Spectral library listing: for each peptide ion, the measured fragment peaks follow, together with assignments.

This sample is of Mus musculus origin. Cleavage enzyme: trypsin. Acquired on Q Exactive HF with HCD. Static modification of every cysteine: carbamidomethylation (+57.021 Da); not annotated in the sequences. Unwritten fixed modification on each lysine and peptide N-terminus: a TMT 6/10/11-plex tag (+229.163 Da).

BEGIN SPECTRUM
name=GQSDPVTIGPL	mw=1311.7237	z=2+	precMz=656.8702
| mz | Intensity % | Annotation |
| --- | --- | --- |
| 101.071 | 4.1 | Q immonium |
| 102.055 | 10.5 |  |
| 110.072 | 12.9 |  |
| 116.071 | 3.3 |  |
| 120.081 | 22.1 |  |
| 136.076 | 18.7 |  |
| 143.082 | 3.2 |  |
| 155.081 | 28.5 | int(GP) |
| 156.077 | 2.5 |  |
| 158.092 | 3.1 |  |
| 169.134 | 4.8 | int(PV-CO) |
| 171.076 | 3.7 |  |
| 175.119 | 27.1 |  |
| 183.149 | 3.3 |  |
| 187.144 | 4.2 | int(TI-CO) |
| 197.128 | 3.9 | int(PV) |
| 201.123 | 3.4 | int(VT) |
| 215.139 | 4.4 | int(TI) |
| 216.098 | 7.1 | int(QS) |
| 229.155 | 61.8 | y2 |
| 230.170 | 31.0 | cleaved tag |
| 231.098 | 2.5 |  |
| 243.134 | 4.2 |  |
| 249.123 | 2.8 |  |
| 280.165 | 7.5 | int(PVT-H2O) |
| 284.124 | 2.9 |  |
| 285.135 | 7.1 |  |
| 286.176 | 15.8 | y3 |
| 287.191 | 3.8 | b1 |
| 288.203 | 5.8 |  |
| 298.176 | 3.2 | int(PVT) |
| 300.119 | 2.7 | int(SDP) |
| 301.885 | 3.5 |  |
| 315.259 | 5.7 |  |
| 326.113 | 6.8 |  |
| 343.254 | 12.7 |  |
| 357.684 | 5.5 |  |
| 376.276 | 13.4 |  |
| 380.208 | 8.4 |  |
| 387.255 | 3.9 | a2 |
| 398.219 | 4.7 |  |
| 400.276 | 3.2 |  |
| 415.250 | 8.5 | b2 |
| 435.271 | 2.5 |  |
| 474.292 | 3.0 | a3 |
| 475.344 | 4.5 |  |
| 502.282 | 7.1 | b3 |
| 511.344 | 8.0 |  |
| 539.339 | 2.8 |  |
| 545.326 | 5.1 |  |
| 599.299 | 5.5 | b4-H2O |
| 617.309 | 100.0 | b4 |
| 624.428 | 3.7 |  |
| 628.387 | 3.9 |  |
| 681.336 | 3.1 |  |
| 692.313 | 7.9 |  |
| 714.362 | 8.6 | b5 |
| 785.436 | 11.4 | a6 |
| 805.397 | 2.8 |  |
| 813.430 | 16.1 | b6 |
| 870.451 | 5.5 |  |
| 886.483 | 4.7 | a7 |
| 896.467 | 21.6 | b7-H2O |
| 914.478 | 10.5 | b7 |
END SPECTRUM
How sure: near certain, 99%